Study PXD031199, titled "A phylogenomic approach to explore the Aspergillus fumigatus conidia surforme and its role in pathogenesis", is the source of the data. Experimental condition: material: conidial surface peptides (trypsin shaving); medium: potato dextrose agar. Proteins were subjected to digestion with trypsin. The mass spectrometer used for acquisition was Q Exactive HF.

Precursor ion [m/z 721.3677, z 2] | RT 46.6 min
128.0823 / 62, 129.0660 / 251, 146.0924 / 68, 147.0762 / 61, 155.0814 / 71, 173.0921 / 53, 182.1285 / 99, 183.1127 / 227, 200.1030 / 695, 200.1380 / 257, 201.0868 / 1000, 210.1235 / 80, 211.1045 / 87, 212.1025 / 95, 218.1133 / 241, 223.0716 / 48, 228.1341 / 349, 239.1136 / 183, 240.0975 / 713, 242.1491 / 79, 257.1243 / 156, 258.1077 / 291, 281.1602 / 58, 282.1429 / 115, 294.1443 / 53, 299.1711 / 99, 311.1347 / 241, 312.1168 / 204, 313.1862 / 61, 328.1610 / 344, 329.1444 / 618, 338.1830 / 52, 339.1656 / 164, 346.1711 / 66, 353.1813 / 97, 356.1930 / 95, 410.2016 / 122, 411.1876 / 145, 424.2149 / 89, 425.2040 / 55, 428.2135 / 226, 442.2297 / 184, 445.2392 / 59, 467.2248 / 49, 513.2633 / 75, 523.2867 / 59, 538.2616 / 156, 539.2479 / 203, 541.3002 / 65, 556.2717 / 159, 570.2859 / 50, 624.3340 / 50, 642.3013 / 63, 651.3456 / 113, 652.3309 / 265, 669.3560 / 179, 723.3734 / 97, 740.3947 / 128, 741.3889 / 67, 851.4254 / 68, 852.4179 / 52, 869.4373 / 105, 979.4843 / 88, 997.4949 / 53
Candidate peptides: {"QVAEQLAEQVQQA": "confident"}
Formula: C60H100N18O23 | Mass error: -0.0 ppm | Intensity explained: 74% | Backbone bonds with an ion: 10 of 12 | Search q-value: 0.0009 | Observed mass: 1440.721 Da | Peptide ends: one end was not made by the enzyme
Ion assignments:
200.1030 → y2-H2O
200.1380 → a2
201.0868 → y2-NH3
210.1235 → b2-H2O
211.1045 → b2-NH3
218.1133 → y2
228.1341 → b2
240.0975 → EQ-H2O internal
242.1491 → QL internal
257.1243 → QQ internal
258.1077 → EQ internal
281.1602 → b3-H2O
282.1429 → b3-NH3
299.1711 → b3
313.1862 → QLA internal
328.1610 → y3-H2O
329.1444 → y3-NH3
346.1711 → y3
356.1930 → QVQ internal
410.2016 → b4-H2O
411.1876 → b4-NH3
428.2135 → b4
442.2297 → AEQL internal
445.2392 → y4
538.2616 → b5-H2O
539.2479 → b5-NH3
556.2717 → b5
651.3456 → b6-H2O
652.3309 → b6-NH3
669.3560 → b6
723.3734 → b7-NH3
740.3947 → b7
851.4254 → b8-H2O
869.4373 → b8
979.4843 → b9-H2O
997.4949 → b9